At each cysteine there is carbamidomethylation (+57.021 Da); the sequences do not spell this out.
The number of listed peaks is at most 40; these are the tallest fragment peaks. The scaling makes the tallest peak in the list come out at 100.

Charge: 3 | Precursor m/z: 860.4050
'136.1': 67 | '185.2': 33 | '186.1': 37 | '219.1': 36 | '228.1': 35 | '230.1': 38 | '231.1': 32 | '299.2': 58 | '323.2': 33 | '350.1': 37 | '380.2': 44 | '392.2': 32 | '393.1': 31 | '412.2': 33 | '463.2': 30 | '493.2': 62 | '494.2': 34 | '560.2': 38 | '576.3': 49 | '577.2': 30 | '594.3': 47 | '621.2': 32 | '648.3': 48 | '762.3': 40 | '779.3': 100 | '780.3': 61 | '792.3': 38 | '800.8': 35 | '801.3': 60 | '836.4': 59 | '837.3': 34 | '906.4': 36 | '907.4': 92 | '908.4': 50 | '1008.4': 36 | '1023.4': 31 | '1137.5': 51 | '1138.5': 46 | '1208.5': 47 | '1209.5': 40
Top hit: ANHGITGQGATEANN(+0.98)YIDYAINALS
Probability correct: 0.30
Other candidates: ANHGITGQGATEAN(+0.98)NYIDYAINALS, 0.30; ANHGITGQGATEANNYIDYAIN(+0.98)ALS, 0.30
From protein: Phycocyanin, alpha subunit (Tery_5048, Q10UW8)
Protein positions: 138-162
Protein's organism: Trichodesmium erythraeum
Observed mass: 2578.193 Da
Annotated peaks (top candidate):
136.1: immonium Y
186.1: b2
219.1: y2
323.2: b3
380.2: b4
493.2: b5
576.3: b6-H2O
594.3: b6
762.3: b8-NH3
779.3: b8
780.3: b8+i
801.3: b16(2+)
836.4: b9
837.3: b9+i
907.4: b10
908.4: b10+i
1008.4: b11
1137.5: b12
1138.5: b12+i
1208.5: b13
1209.5: b13+i

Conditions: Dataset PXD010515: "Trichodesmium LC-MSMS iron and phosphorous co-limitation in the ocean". The sample was prepared from Trichodesmium erythraeum IMS101. Sample conditions: strain: IMS101. The enzyme used for digestion was trypsin. The measurements were made on Orbitrap Fusion. The fragment scans are low resolution (about ±0.5 m/z).